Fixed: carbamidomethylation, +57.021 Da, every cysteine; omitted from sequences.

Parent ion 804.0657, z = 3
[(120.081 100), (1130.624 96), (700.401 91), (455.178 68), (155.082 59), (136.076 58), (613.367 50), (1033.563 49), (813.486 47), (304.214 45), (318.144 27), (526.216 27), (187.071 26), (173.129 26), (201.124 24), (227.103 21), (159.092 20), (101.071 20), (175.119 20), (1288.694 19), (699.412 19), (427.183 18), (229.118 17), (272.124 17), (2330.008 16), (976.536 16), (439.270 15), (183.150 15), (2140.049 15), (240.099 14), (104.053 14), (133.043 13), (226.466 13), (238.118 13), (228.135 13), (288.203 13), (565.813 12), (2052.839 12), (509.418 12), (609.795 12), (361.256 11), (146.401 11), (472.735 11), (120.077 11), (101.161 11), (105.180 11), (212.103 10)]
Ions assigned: 175.119 (y1 +R); 288.203 (y2 +L); 613.367 (y5 +PEV); 700.401 (y6 +S); 813.486 (y7 +L); 976.536 (y8 +Y); 1033.563 (y9 +G); 1130.624 (y10 +P); 565.813 (y10++); 1288.694 (y12 +GT); 187.071 (b2 +GE); 155.082 (internal PG); 173.129 (internal LS-CO); 201.124 (internal LS); 227.103 (internal PE); 229.118 (internal EV); 318.144 (internal PGY); 101.071 (imm. Q); 120.081 (imm. F); 136.076 (imm. Y); 159.092 (imm. W)
What it could be:
- GEQQAWFGFAGTPGYLSPEVLR (fairly high, 90%)
Mods: none
Chemical formula: C112H160N28O32
Bonds covered: 10 of 21
Observed mass: 2409.175 Da
Order taken from the database: G1-E2, Q3-A10, G11-T12, P18-V20

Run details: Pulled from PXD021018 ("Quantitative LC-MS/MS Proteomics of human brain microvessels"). The sample comes from Homo sapiens. Recorded for this sample: material: brain microvessels; extract: tryptic peptides (FASP). Cleavage enzyme: trypsin. Which instrument and fragmentation? Q Exactive HF and HCD.